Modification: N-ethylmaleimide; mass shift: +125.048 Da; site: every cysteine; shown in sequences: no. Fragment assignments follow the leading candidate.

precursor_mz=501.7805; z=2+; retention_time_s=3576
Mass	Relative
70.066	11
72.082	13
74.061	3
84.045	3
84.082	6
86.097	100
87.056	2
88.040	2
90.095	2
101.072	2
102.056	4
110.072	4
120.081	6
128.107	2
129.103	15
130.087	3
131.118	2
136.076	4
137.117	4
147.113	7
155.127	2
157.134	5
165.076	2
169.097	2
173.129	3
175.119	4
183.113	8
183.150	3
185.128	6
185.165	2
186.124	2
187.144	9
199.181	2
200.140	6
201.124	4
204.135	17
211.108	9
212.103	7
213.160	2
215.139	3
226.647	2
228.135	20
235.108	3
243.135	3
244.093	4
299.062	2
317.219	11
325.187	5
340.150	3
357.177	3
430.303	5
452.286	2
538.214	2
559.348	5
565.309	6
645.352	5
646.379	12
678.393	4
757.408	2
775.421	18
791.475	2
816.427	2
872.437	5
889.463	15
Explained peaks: 147.113 [y1 +K]; 204.135 [y2 +G]; 317.219 [y3 +L]; 430.303 [y4 +I]; 559.348 [y5 +E]; 646.379 [y6 +S]; 775.421 [y7 +E]; 889.463 [y8 +N]; 228.135 [b2 +LN]; 357.177 [b3 +E]; 129.103 [y1-H2O]; 130.087 [y1-NH3]; 186.124 [y2-H2O]; 757.408 [y7-H2O]; 872.437 [y8-NH3]; 211.108 [b2-NH3]; 340.150 [b3-NH3]; 200.140 [a2]; 215.139 [int. EI-CO]; 243.135 [int. EI]; 244.093 [int. NE]; 84.045 [imm E-H2O]; 84.082 [imm K-NH3]; 86.097 [imm L/I]; 87.056 [imm N]; 102.056 [imm E]
First choice: LNESEILGK
Confidence: 0.99
Chemical formula: C43H75N11O16; Monoisotopic mass: 1001.5393 Da; Explained intensity: 65%; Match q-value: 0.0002; Measured neutral mass: 1001.546 Da; Residues the ladder does not order: none

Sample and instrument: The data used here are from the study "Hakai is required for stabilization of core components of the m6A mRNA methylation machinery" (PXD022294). Sample origin: Drosophila melanogaster. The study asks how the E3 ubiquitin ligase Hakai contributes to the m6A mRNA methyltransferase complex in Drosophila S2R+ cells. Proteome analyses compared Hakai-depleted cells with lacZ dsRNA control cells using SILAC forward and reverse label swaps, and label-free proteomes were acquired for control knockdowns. Conditions of this sample: strain: S2R+; material: cells; silac mix: Hakai knockdown (heavy) vs lacZ control knockdown (light), forward. Enzyme used for proteolysis: trypsin. Instrument: Q Exactive Plus (fragmentation by HCD).